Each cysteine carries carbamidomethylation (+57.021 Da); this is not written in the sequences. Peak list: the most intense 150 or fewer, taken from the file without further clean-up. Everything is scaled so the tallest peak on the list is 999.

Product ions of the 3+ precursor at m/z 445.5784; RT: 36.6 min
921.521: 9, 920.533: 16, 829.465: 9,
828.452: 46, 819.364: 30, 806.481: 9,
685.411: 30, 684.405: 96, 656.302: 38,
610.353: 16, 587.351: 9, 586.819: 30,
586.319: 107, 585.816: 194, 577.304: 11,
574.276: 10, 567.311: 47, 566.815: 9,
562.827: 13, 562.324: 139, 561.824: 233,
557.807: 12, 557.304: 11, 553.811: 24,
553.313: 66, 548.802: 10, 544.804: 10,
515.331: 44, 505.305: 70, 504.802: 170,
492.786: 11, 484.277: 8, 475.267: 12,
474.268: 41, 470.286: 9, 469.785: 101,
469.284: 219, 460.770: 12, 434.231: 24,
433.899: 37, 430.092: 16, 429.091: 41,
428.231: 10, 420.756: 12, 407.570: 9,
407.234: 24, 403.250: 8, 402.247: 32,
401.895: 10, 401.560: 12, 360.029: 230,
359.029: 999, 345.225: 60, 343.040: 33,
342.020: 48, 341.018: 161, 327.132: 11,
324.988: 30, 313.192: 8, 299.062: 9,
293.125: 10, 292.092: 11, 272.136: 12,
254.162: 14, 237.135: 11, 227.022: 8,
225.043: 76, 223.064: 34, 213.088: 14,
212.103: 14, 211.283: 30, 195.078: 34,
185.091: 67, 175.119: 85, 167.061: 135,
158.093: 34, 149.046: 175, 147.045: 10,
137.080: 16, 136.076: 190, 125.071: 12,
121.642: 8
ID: DPNAPRPLEGLR (99%)
Monoisotopic mass: 1333.7102 Da | Cleavages seen: 10 of 11 | Protein's organism: Brucella abortus | Neutral mass: 1333.713 Da | Residues whose order the peaks leave open: G10-L11
Assignments: 158.093 [y1-NH3], 175.119 [y1], 185.091 [a2], 195.078 [b2-H2O], 213.088 [b2], 327.132 [b3], 345.225 [y3], 407.234 [y11^3], 407.570 [y11^3 iso1], 420.756 [y7^2], 460.770 [y8-NH3^2], 469.284 [y8^2], 469.785 [y8^2 iso1], 470.286 [y8^2 iso2], 474.268 [y4], 475.267 [y4 iso1], 504.802 [y9^2], 505.305 [y9^2 iso1], 553.313 [y10-NH3^2], 553.811 [y10-NH3^2 iso1], 561.824 [y10^2], 562.324 [y10^2 iso1], 562.827 [y10^2 iso2], 587.351 [y5], 610.353 [y11^2], 684.405 [y6], 685.411 [y6 iso1], 920.533 [y8-NH3]

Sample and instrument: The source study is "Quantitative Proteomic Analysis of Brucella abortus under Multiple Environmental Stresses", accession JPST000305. The sample was taken from Brucella abortus. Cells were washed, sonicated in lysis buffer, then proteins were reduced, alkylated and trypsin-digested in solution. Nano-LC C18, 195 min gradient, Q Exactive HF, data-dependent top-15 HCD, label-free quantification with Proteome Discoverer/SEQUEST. Sample details: strain: 104-M; material: cells. Digestion: trypsin.